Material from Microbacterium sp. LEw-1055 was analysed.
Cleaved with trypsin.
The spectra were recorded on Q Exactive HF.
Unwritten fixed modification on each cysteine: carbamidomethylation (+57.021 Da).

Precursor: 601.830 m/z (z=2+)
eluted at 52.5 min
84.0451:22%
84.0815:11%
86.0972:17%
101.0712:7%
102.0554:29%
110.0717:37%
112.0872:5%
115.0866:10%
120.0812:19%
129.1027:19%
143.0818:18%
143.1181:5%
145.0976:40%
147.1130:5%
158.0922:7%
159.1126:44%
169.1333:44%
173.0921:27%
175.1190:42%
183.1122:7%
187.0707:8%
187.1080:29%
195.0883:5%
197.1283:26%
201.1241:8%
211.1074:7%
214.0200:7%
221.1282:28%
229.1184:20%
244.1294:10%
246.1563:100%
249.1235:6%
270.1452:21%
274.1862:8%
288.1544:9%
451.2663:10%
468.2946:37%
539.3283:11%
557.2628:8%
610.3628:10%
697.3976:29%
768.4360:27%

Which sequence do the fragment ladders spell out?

The neutral mass of the precursor (m/z 601.830, 2+) is 1201.645 Da.

Reading from the C-terminal end, the y series starts at water plus a proton (19.018):
y1 175.1190: +156.1012 = R
y2 274.1862: +99.0672 = V
y4 468.2946: +194.1084 = maybe P + P
y5 539.3283: +71.0337 = A
y6 610.3628: +71.0345 = A
y7 697.3976: +87.0348 = S
y8 768.4360: +71.0384 = A
Gap between the last y ion and the whole peptide (MH+): 434.22 = residues not identified by this step

Reading the b ions from the N-terminus, with a proton (1.007) as the start:
b2 187.1080: +186.1007 = possibly S + V
b3 288.1544: +101.0464 = T

Joining the ladders at b 288.1544 and y 768.4360: 147.07 = F

Combined: [gap 186.1007]TFASAA[gap 194.1084]VR. These steps give only the mass of each gap.

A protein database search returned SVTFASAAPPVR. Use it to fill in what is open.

186.1007 = SV (calculated 186.100)
194.1084 = PP (calculated 194.106)
Peptide mass: 1201.646 Da (calculated).

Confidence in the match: firm, 99%
Identified fragments:
- 112.0872: R-NH3 immonium
- 120.0812: F immonium
- 158.0922: y1-NH3
- 159.1126: a2
- 175.1190: y1
- 187.1080: b2
- 270.1452: b3-H2O
- 274.1862: y2
- 288.1544: b3
- 451.2663: y4-NH3
- 468.2946: y4
- 539.3283: y5
- 610.3628: y6
- 697.3976: y7
- 768.4360: y8